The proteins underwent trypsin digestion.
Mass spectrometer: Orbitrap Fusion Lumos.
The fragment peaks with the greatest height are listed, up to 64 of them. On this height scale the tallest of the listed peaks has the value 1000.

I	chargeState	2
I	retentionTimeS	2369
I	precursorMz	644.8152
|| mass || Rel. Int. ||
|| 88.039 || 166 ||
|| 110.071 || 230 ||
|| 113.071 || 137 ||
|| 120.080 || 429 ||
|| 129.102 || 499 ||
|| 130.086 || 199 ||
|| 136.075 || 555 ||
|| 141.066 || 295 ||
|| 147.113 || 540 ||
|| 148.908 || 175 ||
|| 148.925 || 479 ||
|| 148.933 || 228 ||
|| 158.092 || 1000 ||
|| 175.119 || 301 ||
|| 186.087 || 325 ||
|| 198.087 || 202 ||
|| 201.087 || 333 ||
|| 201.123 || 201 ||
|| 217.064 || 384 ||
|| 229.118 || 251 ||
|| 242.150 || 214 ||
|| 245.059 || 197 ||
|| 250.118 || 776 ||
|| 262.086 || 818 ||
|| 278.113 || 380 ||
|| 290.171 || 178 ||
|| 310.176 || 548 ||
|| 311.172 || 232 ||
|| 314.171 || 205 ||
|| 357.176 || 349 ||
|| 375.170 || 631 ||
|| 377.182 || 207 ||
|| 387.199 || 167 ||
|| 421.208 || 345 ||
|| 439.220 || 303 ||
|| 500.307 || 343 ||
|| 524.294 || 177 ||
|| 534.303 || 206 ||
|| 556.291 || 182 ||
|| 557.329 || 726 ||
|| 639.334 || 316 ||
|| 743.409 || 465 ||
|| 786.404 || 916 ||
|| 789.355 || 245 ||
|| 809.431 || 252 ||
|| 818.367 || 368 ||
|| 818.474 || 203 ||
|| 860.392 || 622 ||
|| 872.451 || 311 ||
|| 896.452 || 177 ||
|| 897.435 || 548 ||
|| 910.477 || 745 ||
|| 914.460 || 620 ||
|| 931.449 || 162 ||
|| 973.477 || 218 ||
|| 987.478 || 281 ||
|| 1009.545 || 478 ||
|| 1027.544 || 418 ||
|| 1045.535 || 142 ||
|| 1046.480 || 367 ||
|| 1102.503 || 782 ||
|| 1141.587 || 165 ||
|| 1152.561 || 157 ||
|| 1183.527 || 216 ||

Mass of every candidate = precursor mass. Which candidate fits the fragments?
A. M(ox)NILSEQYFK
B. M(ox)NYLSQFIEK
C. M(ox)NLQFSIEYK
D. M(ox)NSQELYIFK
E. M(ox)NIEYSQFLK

C, namely M(ox)NLQFSIEYK.

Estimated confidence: 99%
Peak annotations: 120.080 = Imm-F | 129.102 = y1-H2O | 130.086 = y1-NH3 | 136.075 = Imm-Y | 147.113 = y1 | 198.087 = b2-CH4SO | 245.059 = b2-NH3 | 262.086 = b2 | 310.176 = y2 | 311.172 = b3-CH4SO | 375.170 = b3 | 421.208 = y3-H2O | 439.220 = y3 | 639.334 = y5 | 786.404 = y6 | 896.452 = y7-H2O | 897.435 = y7-NH3 | 914.460 = y7 | 1027.544 = y8 | 1141.587 = y9